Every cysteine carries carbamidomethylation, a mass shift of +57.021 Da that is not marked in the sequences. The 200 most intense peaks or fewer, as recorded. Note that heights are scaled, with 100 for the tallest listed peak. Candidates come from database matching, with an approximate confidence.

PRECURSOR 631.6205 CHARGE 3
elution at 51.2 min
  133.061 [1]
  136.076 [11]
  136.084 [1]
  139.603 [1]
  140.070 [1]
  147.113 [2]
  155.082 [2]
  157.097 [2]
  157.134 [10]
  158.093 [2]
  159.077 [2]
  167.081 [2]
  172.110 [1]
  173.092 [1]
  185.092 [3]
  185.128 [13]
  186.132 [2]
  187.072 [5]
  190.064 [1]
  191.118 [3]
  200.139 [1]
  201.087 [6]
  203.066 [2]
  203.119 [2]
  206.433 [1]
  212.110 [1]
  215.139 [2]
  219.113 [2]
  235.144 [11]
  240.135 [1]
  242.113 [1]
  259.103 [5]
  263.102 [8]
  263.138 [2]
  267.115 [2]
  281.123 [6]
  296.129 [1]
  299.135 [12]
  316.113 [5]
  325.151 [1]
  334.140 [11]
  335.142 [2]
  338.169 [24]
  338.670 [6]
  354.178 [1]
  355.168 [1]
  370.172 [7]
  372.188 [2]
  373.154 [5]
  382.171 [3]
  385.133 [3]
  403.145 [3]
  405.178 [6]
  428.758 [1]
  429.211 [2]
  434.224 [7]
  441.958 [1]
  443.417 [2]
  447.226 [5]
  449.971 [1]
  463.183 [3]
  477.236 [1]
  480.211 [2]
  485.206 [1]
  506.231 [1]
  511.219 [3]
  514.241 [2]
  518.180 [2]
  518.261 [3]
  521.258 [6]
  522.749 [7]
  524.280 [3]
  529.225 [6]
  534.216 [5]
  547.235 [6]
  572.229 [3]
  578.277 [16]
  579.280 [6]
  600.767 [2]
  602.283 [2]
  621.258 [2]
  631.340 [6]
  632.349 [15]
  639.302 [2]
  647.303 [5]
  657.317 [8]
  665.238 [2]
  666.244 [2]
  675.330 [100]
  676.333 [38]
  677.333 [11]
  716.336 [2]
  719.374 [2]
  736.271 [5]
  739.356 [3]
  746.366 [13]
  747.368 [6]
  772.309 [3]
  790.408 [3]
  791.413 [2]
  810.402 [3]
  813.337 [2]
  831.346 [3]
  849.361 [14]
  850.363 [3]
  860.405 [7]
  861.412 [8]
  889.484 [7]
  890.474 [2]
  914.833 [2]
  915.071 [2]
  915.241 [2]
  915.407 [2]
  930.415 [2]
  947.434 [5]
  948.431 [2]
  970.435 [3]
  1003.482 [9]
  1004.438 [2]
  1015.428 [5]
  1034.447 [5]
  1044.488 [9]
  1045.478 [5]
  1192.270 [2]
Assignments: 147.113 -> y1 +K | 434.224 -> y4 +GTE | 521.258 -> y5 +S | 578.277 -> y6 +G | 675.330 -> y7 +P | 338.169 -> y7++ | 746.366 -> y8 +A | 860.405 -> y9 +N | 947.434 -> y10 +S | 1044.488 -> y11 +P | 522.749 -> y11++ | 185.128 -> b2 +IA | 447.226 -> b4 +FD | 518.261 -> b5 +A | 647.303 -> b6 +E | 849.361 -> b8 +SD | 657.317 -> y7-H2O | 930.415 -> y10-NH3 | 514.241 -> y11-NH3++ | 429.211 -> b4-H2O | 831.346 -> b8-H2O | 1015.428 -> b10-H2O | 157.134 -> a2 | 155.082 -> int(PG) | 157.097 -> int(PS-CO) | 159.077 -> int(GT) | 167.081 -> int(PS-H2O) | 173.092 -> int(AE-CO) | 185.092 -> int(PS) | 187.072 -> int(DA) | 191.118 -> int(AF-CO) | 201.087 -> int(AE) | 203.066 -> int(SD) | 219.113 -> int(AF) | 242.113 -> int(PGS) | 263.102 -> int(FD) | 281.123 -> int(PSN-H2O) | 299.135 -> int(PSN) | 316.113 -> int(DAE) | 334.140 -> int(AFD) | 370.172 -> int(PSNA) | 403.145 -> int(DAES) | 405.178 -> int(AFDA) | 463.183 -> int(FDAE) | 529.225 -> int(PGSGTE) | 186.132 -> b2 M+1 | 335.142 -> int(AFD) M+1 | 338.670 -> y7++ M+1 | 579.280 -> y6 M+1 | 676.333 -> y7 M+1 | 677.333 -> y7 M+2 | 747.368 -> y8 M+1 | 850.363 -> b8 M+1 | 861.412 -> y9 M+1 | 948.431 -> y10 M+1
Putative peptide: IAFDAESDPSNAPGSGTEK
Conf.: secure
Modifications: none | Chemical formula: C79H121N21O33 | Theoretical neutral mass: 1891.8436 Da | Precursor mass error: -2.1 ppm | Share of listed intensity explained: 69% | Source protein: Engulfment and cell motility protein 2 (ELMO2, Q96JJ3) | Precursor neutral mass: 1891.840 Da

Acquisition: Sample from Homo sapiens. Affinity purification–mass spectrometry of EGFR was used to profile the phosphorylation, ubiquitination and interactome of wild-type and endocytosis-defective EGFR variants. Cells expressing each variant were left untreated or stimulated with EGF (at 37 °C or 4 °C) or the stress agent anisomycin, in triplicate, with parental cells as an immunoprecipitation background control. Sample details: material: cells; extract: EGFR immunoprecipitate; method: AP-MS, Q Exactive. The digest was prepared with trypsin. Tandem mass spectra were obtained by HCD.